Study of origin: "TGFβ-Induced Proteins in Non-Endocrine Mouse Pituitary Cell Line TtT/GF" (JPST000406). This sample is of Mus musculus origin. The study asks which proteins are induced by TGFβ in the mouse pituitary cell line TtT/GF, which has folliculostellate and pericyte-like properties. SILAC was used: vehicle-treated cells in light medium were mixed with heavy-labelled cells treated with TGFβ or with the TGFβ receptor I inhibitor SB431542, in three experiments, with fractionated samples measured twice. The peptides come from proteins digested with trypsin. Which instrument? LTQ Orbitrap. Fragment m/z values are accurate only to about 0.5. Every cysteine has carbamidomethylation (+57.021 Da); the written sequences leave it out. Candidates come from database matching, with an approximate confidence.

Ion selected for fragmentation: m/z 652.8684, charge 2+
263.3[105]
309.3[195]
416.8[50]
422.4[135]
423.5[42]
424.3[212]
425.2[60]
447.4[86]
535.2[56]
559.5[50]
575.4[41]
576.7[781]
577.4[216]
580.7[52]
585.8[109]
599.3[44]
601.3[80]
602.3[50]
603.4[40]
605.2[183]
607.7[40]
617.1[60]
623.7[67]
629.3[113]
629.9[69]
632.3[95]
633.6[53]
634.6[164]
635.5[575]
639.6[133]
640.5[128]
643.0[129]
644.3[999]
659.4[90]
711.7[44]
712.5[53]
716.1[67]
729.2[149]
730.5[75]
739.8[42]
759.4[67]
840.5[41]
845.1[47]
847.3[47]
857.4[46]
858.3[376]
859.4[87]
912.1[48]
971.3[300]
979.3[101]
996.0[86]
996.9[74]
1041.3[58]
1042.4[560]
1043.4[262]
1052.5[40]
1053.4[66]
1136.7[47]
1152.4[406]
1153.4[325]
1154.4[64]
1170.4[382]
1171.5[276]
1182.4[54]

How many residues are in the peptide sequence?
11 residues in total.

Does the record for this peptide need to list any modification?
Affirmative: a heavy SILAC label on K1 and a heavy SILAC label on K11.

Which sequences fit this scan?
K(+6)QALEQYEGVK(+6) (0.99)

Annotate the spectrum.
m/z 309.3: y_3
m/z 601.3: y_5
m/z 729.2: y_6
m/z 858.3: y_7
m/z 971.3: y_8
m/z 1042.4: y_9
m/z 1170.4: y_10
m/z 585.8: y_10 2+
m/z 447.4: b_4
m/z 1053.4: b_9
m/z 1152.4: b_10
m/z 979.3: b_8-NH3
m/z 576.7: b_10 2+ or y_10-H2O 2+
m/z 859.4: y_7 M+1
m/z 1043.4: y_9 M+1
m/z 1153.4: b_10 M+1
m/z 1171.5: y_10 M+1

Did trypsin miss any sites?
It has none.